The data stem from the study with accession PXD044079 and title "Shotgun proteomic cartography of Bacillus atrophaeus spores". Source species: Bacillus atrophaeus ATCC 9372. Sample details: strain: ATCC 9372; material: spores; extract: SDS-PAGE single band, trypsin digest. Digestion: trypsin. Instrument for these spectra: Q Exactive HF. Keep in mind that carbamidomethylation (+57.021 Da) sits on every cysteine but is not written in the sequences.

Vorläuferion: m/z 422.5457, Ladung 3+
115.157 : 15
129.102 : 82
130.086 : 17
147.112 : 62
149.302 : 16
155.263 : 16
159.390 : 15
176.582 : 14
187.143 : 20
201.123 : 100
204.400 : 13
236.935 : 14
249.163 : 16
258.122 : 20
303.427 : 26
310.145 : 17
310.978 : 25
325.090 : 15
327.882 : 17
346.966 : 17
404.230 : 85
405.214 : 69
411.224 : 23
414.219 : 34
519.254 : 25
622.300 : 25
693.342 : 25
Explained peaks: a2 (201.123) | y1-18 (129.102) | y1 (147.112) | y6 (622.300) | y7 (693.342) | y10^2 (519.254) | y8^2 (411.224) | y1-17 (130.086)
Assignment: DITDKATSTGEK
Conf.: good
Elemental formula: C51H88N14O23
Theoretical neutral mass: 1264.6147 Da
Precursor mass error: +0.5 ppm
Explained intensity: 44%
From protein: Iron hydroxamate-binding lipoprotein (BATR1942_19455, A0ABM5M3R6)
Position in protein: 92-103
Species: Bacillus atrophaeus